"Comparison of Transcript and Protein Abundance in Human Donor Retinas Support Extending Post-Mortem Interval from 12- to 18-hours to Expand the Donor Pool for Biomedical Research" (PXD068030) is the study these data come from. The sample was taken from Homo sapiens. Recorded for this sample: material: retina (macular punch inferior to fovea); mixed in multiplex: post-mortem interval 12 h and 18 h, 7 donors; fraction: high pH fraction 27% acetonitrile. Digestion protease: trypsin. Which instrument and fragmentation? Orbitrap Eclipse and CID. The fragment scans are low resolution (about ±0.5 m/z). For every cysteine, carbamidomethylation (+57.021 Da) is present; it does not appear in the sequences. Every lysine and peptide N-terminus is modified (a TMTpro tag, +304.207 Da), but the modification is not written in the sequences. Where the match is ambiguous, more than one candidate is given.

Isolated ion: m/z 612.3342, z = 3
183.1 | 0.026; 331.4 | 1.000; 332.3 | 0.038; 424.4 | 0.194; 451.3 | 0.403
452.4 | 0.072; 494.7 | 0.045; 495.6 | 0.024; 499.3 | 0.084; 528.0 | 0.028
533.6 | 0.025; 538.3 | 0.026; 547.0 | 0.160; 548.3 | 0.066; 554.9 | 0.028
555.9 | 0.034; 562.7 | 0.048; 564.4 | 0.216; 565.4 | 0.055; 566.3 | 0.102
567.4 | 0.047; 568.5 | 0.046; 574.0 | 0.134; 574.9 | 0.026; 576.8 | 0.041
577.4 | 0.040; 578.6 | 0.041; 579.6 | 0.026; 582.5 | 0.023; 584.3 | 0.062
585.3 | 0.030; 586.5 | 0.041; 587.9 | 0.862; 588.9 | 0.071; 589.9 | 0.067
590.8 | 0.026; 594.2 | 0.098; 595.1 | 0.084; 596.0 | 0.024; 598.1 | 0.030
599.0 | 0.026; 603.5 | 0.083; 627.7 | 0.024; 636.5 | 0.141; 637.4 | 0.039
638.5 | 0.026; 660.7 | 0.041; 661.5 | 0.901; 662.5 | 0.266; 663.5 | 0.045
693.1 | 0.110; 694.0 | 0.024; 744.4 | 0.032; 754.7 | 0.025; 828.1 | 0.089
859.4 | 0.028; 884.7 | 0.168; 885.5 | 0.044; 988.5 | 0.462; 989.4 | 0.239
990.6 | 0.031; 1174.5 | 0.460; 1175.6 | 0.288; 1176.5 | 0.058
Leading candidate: EFYDEWPIK
Chance of being right: 99%
Calculated monoisotopic mass: 1833.9798 Da
Matched intensity: 71%
Bonds covered: 6 of 8
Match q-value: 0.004
Protein match: Cone cGMP-specific 3',5'-cyclic phosphodiesterase subunit alpha' (PDE6C, P51160)
Species: Homo sapiens
Measured neutral mass: 1833.981 Da
Annotated peaks: 331.4 y3++; 424.4 y4++; 451.3 y1; 452.4 y1 isotope; 494.7 b5++; 564.4 y2; 565.4 y2 isotope; 587.9 b6++; 636.5 b7++; 661.5 y3; 662.5 y3 isotope; 693.1 b8++; 744.4 b3; 859.4 b4; 988.5 b5; 989.4 b5 isotope; 1174.5 b6; 1175.6 b6 isotope